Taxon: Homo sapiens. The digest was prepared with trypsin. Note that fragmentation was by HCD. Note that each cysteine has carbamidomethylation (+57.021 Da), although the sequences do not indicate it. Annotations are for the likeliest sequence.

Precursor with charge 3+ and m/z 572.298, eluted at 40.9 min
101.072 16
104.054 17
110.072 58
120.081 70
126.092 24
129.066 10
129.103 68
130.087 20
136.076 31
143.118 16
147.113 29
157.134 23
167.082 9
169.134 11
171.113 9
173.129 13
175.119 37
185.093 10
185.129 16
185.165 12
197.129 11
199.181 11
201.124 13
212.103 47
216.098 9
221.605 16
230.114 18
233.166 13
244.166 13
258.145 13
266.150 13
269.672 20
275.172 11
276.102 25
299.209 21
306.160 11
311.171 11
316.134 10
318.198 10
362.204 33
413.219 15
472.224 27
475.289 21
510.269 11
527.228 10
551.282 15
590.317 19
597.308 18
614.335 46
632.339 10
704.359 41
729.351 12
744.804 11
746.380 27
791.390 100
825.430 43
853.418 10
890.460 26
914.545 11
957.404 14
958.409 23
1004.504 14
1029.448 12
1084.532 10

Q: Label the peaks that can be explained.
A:
| m/z | ion |
|---|---|
| 101.072 | immonium Q |
| 104.054 | immonium M |
| 129.103 | y1-H2O |
| 130.087 | y1-NH3 |
| 143.118 | a1 |
| 147.113 | y1 |
| 171.113 | b1 |
| 258.145 | y2-NH3 |
| 275.172 | y2 |
| 299.209 | b2 |
| 311.171 | internal PNV |
| 316.134 | internal PSM |
| 362.204 | y3 |
| 413.219 | b7²⁺ |
| 475.289 | y4 |
| 527.228 | internal PSMPN |
| 551.282 | y10²⁺ |
| 590.317 | y5 |
| 597.308 | b5-NH3 |
| 614.335 | b5 |
| 704.359 | y6 |
| 791.390 | y7 |
| 825.430 | b7 |
| 890.460 | y8 |
| 1004.504 | y9 |
| 1084.532 | y10-NH3 |

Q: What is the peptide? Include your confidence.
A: [Acetyl]-KKPSMPNVSNDLSQK
Chance of being right: 99%
Other contenders: none in contention

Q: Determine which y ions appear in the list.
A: y1, y2, y3, y4, y5, y6, y7, y8, y9 and y10.